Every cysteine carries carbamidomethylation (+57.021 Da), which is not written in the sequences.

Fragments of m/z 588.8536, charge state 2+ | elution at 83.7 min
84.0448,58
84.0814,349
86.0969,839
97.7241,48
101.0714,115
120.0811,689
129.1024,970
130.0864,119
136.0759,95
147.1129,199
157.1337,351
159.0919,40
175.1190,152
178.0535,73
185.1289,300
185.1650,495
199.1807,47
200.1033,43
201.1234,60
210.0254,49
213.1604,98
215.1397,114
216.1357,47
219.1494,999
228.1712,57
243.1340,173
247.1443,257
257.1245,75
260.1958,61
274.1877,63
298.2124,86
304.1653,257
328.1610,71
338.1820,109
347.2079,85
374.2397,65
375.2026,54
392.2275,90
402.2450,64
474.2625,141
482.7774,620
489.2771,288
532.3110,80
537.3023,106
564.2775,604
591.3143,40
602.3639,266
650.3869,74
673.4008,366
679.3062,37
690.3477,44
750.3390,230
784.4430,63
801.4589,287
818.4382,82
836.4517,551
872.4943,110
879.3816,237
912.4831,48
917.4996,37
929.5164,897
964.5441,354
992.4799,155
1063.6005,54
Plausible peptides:
1) LVKGELYNIK - secure, 99%
Error: +1.1 ppm
Bond coverage: 8 of 9
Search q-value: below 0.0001
Protein: Ribitol-5-phosphate cytidylyltransferase 1 (tarI1, Q99WW8)
Residues: 208-217
Observed mass: 1175.693 Da
Fragment assignments:
147.1129 y1
260.1958 y2
374.2397 y3
537.3023 y4
650.3869 y5
836.4517 y7
964.5441 y8
482.7774 y8++
532.3110 y9++
213.1604 b2
917.4996 b8
129.1024 y1-H2O
130.0864 y1-NH3
818.4382 y7-H2O
474.2625 y8-NH3++
185.1650 a2
84.0448 imm E-H2O
84.0814 imm K-NH3
86.0969 imm L/I
136.0759 imm Y
Probable second peptide in the scan: FVGAQAISQVR, 2+, precursor 588.33. Ions: y1 175.1190, b2 247.1443, y2 274.1877, b3 304.1653, b4 375.2026, y3 402.2450, y4 489.2771, y5 602.3639, y6 673.4008, y7 801.4589, y8 872.4943, y9 929.5164

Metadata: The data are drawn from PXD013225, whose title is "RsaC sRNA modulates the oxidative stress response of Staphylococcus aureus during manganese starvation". Sample origin: Staphylococcus aureus. Cytoplasmic protein extracts from cells grown 6 h, trypsin digestion, label-free spectral count nanoLC-MS/MS (TripleTOF 5600 or Q Exactive), in triplicate. Recorded for this sample: material: cytoplasmic proteins; method: label-free nanoLC-MS/MS. Proteolysis was carried out with trypsin.